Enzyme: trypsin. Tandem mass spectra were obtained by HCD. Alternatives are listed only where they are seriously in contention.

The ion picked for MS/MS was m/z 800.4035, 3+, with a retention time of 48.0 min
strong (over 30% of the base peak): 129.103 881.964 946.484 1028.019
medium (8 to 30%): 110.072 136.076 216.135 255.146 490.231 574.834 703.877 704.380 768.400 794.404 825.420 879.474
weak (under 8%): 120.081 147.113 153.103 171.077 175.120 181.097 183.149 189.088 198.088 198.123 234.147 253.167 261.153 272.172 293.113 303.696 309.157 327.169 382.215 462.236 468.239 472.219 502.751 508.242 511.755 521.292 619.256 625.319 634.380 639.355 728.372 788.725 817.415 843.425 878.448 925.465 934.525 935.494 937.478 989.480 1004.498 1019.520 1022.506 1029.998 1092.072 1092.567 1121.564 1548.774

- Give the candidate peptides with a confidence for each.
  {"ESKYELNEEELRPYFSLPR": 0.99}

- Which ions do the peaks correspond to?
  {"y16^2+": 1028.02, "y15^2+": 946.48, "y14^2+": 881.96, "y13^2+": 825.42, "y7": 879.47, "y9^2+": 574.83, "p-18^3+": 794.40, "b4-18": 490.23, "imm(Y)": 136.08, "int SK": 216.14, "y11^2+ isotope": 704.38, "y2-17": 255.15, "y11^2+": 703.88, "y12^2+": 768.40, "y15-18^2+": 937.48, "y17^2+ isotope": 1092.57, "b4": 508.24, "y10^2+": 639.36, "y1": 175.12, "b3-18": 327.17, "y17^2+": 1092.07, "y2": 272.17, "int YE": 293.11, "imm(F)": 120.08, "int SK-18": 198.12, "a2": 189.09}